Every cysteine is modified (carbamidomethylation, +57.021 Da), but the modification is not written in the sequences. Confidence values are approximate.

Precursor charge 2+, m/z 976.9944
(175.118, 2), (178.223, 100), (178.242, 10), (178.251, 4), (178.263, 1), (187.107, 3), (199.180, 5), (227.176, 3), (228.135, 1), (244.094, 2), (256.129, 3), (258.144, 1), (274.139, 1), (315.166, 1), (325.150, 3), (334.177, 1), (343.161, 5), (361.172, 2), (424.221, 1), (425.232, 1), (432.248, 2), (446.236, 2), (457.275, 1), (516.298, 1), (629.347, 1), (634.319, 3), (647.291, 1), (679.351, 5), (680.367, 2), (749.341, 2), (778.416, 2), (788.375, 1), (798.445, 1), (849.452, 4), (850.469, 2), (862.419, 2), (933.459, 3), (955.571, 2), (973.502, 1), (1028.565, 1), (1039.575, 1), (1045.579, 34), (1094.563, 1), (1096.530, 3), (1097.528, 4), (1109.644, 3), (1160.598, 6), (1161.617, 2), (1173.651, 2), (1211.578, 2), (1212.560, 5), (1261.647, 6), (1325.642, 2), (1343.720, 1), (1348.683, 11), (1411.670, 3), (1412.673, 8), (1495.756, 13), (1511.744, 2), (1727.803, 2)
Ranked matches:
1. IIESVSLDYAIDSTPSSR [strong]
PTMs: none; Chemical formula: C84H137N21O32; Monoisotopic mass: 1951.9739 Da; Mass error: +0.2 ppm; Neutral mass: 1951.974 Da; Order not shown by the fragments: E3-V5, S13-T14, P15-S17
Fragment assignments: 175.12: y1+, 446.24: y4+, 634.32: y6+, 749.34: y7+, 862.42: y8+, 933.46: y9+, 1096.53: y10+, 1211.58: y11+, 1411.67: y13+, 227.18: b2+, 629.35: b6+, 425.23: b4-H2O+, 199.18: a2+, 1097.53: y10+ isotope

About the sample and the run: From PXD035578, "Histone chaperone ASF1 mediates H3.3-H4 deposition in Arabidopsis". Organism: Arabidopsis thaliana. Sample details: strain: Col-0; method: IP-MS, 140 min gradient, Orbitrap. Cleaved with trypsin. For these spectra the fragmentation method was HCD.